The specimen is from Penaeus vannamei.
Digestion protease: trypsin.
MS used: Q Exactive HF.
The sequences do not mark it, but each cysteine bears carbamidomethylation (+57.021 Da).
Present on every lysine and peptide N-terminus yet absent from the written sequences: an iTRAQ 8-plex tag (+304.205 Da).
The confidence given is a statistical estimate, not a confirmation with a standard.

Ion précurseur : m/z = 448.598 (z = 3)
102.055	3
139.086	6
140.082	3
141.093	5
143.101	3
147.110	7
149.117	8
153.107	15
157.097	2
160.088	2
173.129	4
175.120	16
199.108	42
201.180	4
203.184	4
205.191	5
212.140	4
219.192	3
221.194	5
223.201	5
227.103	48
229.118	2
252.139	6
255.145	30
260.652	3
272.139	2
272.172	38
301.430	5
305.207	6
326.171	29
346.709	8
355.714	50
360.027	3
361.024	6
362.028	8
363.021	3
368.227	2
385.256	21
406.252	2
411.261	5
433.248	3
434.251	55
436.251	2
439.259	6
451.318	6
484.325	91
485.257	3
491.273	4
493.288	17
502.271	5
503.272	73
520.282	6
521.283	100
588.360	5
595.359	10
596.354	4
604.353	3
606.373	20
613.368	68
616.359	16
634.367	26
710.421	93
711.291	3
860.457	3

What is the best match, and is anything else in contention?
ESLPEVIPR
How sure: 0.99

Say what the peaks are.
521.28 -> b2, 710.42 -> y6, 484.33 -> y4, 503.27 -> b2-H2O, 613.37 -> y5, 355.71 -> y6^2+, 227.10 -> PE internal, 199.11 -> PE-CO internal, 272.17 -> y2, 255.15 -> y2-NH3, 326.17 -> PEV internal, 634.37 -> b3, 385.26 -> y3, 606.37 -> a3, 493.29 -> a2, 616.36 -> b3-H2O, 175.12 -> y1, 595.36 -> y5-H2O, 346.71 -> y6-H2O^2+, 439.26 -> LPEV internal, 102.06 -> immonium E, 368.23 -> y3-NH3, 229.12 -> EV internal

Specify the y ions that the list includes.
y1, y2, y3, y4, y5 and y6.

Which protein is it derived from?
Uncharacterized protein (C7M84_009146, A0A3R7M492), residues 189 to 197.

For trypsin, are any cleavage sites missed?
It has none.